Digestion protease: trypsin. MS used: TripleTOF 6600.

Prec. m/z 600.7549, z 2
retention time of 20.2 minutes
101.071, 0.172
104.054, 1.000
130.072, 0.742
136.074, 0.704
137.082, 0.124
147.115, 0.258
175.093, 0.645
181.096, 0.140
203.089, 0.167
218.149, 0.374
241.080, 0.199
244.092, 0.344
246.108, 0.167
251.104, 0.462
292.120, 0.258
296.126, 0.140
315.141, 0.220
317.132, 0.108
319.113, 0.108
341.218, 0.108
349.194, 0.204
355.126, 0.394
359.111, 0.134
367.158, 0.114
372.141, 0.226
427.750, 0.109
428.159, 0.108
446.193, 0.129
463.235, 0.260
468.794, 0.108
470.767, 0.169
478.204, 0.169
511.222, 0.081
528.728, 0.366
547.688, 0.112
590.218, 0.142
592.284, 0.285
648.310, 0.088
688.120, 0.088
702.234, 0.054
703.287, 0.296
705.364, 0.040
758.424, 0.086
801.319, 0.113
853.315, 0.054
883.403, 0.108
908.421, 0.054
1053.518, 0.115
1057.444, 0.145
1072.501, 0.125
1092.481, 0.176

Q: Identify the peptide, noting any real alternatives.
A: MADYQENMAK
Match confidence: 0.99
Could also be: none found

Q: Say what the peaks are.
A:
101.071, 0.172 imm Q
104.054, 1.000 imm M
130.072, 0.742 unassigned
136.074, 0.704 imm Y
137.082, 0.124 unassigned
147.115, 0.258 y1
175.093, 0.645 a2
181.096, 0.140 unassigned
203.089, 0.167 b2
218.149, 0.374 y2
241.080, 0.199 unassigned
244.092, 0.344 unassigned
246.108, 0.167 unassigned
251.104, 0.462 unassigned
292.120, 0.258 unassigned
296.126, 0.140 unassigned
315.141, 0.220 unassigned
317.132, 0.108 NMA internal
319.113, 0.108 unassigned
341.218, 0.108 unassigned
349.194, 0.204 y3
355.126, 0.394 unassigned
359.111, 0.134 unassigned
367.158, 0.114 unassigned
372.141, 0.226 unassigned
427.750, 0.109 unassigned
428.159, 0.108 unassigned
446.193, 0.129 unassigned
463.235, 0.260 y4
468.794, 0.108 unassigned
470.767, 0.169 unassigned
478.204, 0.169 unassigned
511.222, 0.081 unassigned
528.728, 0.366 unassigned
547.688, 0.112 unassigned
590.218, 0.142 unassigned
592.284, 0.285 y5
648.310, 0.088 unassigned
688.120, 0.088 unassigned
702.234, 0.054 unassigned
703.287, 0.296 unassigned
705.364, 0.040 unassigned
758.424, 0.086 unassigned
801.319, 0.113 unassigned
853.315, 0.054 unassigned
883.403, 0.108 y7
908.421, 0.054 unassigned
1053.518, 0.115 unassigned
1057.444, 0.145 unassigned
1072.501, 0.125 unassigned
1092.481, 0.176 unassigned